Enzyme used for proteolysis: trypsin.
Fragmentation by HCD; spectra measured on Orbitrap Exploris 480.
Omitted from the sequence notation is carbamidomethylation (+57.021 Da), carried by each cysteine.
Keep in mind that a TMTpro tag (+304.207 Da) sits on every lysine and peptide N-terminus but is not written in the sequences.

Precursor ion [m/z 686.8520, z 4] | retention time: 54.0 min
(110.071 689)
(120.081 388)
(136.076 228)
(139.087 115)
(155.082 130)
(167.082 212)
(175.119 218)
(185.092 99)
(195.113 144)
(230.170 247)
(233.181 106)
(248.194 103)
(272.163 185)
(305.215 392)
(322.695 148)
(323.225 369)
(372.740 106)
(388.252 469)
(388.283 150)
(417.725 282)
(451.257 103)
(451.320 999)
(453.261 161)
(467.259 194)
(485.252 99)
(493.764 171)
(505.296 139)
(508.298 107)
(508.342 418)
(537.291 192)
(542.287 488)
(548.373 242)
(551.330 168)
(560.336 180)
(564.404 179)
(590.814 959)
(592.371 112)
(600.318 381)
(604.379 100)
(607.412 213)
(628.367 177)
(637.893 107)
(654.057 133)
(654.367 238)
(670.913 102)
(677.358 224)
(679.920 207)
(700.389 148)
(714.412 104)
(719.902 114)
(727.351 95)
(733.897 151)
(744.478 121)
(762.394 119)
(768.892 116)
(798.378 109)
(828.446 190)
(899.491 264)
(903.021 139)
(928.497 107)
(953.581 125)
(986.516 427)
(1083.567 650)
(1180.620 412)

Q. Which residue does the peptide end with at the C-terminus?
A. The residue is arginine (R).

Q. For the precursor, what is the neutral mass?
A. Subtract 1.00728 from the m/z and multiply the result by 4: 2743.379 Da.

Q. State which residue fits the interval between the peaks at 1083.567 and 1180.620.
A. That is a gap of 97.053, so it matches proline (P) (residue mass 97.053).

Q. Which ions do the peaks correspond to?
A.
- y1 +R, 175.119
- y5, 700.389
- y7 +GA, 828.446
- y8 +A, 899.491
- y9 +S, 986.516
- y9²⁺, 493.764
- y10 +P, 1083.567
- y10²⁺, 542.287
- y11 +P, 1180.620
- y11²⁺, 590.814
- b3²⁺ +T(+79.97)PK, 508.298
- y9-NH3²⁺, 485.252
- b5-H3PO4²⁺, 600.318
- b7-H3PO4²⁺, 677.358
- b8-H3PO4²⁺, 733.897
- H immonium, 110.071
- F immonium, 120.081
- intact tag, 305.215

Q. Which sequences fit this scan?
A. T(+79.97)PKDS(+79.97)PGIPPSAGAHQLFR
ID confidence: very high
Alternative assignments: none

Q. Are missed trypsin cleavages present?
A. n = 1; after K3.